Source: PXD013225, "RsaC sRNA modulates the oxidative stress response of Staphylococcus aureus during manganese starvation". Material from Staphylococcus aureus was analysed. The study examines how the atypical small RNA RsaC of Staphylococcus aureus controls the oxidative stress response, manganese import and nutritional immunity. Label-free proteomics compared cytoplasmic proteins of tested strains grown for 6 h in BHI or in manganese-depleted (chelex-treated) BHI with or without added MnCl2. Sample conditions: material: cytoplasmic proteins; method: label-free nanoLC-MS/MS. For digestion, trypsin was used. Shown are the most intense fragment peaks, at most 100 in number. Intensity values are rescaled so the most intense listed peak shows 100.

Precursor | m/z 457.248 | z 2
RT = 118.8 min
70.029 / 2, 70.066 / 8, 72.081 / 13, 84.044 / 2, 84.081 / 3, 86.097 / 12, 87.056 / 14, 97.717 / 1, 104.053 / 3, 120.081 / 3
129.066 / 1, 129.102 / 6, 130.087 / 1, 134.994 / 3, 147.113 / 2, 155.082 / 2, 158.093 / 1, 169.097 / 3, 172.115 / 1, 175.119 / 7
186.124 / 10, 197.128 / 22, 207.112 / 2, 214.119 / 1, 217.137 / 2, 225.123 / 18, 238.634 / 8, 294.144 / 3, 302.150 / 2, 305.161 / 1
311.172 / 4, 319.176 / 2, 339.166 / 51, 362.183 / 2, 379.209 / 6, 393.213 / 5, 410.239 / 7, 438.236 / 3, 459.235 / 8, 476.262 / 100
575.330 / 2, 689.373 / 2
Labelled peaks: y1+ 175.119 | y3+ 379.209 | y4+ 476.262 | y4++ 238.634 | y5+ 575.330 | y6+ 689.373 | b2+ 225.123 | b3+ 339.166 | b4+ 438.236 | y1-NH3+ 158.093 | y2-NH3+ 305.161 | y3-NH3+ 362.183 | y4-NH3+ 459.235 | b2-H2O+ 207.112 | a1+ 84.044 | a2+ 197.128 | a3+ 311.172 | a4+ 410.239 | int. PG 155.082 | int. NV-CO 186.124 | int. NV 214.119 | int. PGF 302.150 | imm(P) 70.066 | imm(V) 72.081 | imm(L/I) 86.097 | imm(N) 87.056 | imm(F) 120.081
Best match: (pyro)-QINVPGFR
Confidence: very strong, 99%
Molecular formula: C42H64N12O11
Matched intensity: 89%
Bond coverage: 5 of 7
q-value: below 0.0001
Measured neutral mass: 912.481 Da
Order not shown by the fragments: Q1-I2, G6-F7